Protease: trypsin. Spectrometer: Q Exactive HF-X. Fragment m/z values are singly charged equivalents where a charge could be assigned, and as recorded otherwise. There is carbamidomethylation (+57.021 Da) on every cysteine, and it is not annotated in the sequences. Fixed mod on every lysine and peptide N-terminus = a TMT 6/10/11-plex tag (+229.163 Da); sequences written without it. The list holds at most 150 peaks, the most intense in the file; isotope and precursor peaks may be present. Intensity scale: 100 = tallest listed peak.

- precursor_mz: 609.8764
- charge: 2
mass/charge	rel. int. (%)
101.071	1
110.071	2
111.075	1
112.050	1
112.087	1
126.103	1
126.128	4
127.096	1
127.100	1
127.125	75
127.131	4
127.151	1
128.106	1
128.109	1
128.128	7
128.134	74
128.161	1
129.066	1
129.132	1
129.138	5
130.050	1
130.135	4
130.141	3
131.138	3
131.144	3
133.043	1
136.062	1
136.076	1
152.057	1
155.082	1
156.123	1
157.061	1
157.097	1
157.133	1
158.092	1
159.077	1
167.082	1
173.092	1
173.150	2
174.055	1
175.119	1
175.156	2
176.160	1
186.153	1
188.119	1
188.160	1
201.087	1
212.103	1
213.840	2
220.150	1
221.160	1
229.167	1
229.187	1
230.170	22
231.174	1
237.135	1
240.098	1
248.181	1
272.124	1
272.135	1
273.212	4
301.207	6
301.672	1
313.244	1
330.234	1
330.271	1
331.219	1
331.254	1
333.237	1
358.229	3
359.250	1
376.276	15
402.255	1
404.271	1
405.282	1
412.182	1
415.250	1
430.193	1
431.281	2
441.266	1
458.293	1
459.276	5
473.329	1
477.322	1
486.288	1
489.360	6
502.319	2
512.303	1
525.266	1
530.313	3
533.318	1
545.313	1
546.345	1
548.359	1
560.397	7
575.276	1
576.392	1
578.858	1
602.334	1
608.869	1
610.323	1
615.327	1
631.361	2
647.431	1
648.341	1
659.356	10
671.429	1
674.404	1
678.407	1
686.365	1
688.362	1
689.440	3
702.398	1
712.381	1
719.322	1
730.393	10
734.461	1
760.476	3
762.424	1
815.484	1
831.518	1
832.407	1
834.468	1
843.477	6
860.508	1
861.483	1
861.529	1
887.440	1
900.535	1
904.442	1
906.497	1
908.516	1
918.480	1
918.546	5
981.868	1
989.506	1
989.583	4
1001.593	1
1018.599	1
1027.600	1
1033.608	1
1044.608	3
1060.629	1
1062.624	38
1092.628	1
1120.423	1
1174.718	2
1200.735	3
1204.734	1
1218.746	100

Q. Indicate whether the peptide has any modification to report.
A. No, nothing to report.

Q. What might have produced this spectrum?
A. AGTAEAIK [confident, 99%]

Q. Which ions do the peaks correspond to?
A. y1 = 376.276 | y2 = 489.360 | y3 = 560.397 | y4 = 689.440 | y5 = 760.476 | y6 = 861.529 | y7 = 918.546 | b1 = 301.207 | b2 = 358.229 | b3 = 459.276 | b4 = 530.313 | b5 = 659.356 | b6 = 730.393 | b7 = 843.477 | y1-NH3 = 359.250 | y4-H2O = 671.429 | y7-H2O = 900.535 | b3-H2O = 441.266 | b4-H2O = 512.303 | b6-H2O = 712.381 | a1 = 273.212 | a2 = 330.234 | a3 = 431.281 | a4 = 502.319 | a5 = 631.361 | a6 = 702.398 | a7 = 815.484 | precursor = 1218.746 | AEA internal = 272.124 | intact tag = 230.170 | reporter ion = 126.128 | reporter ion = 127.125 | reporter ion = 127.131 | reporter ion = 128.128 | reporter ion = 128.134 | reporter ion = 129.132 | reporter ion = 129.138 | reporter ion = 130.135 | reporter ion = 130.141 | reporter ion = 131.138 | reporter ion = 131.144 | intact tag iso1 = 231.174

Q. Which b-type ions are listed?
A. b1, b2, b3, b4, b5, b6 and b7.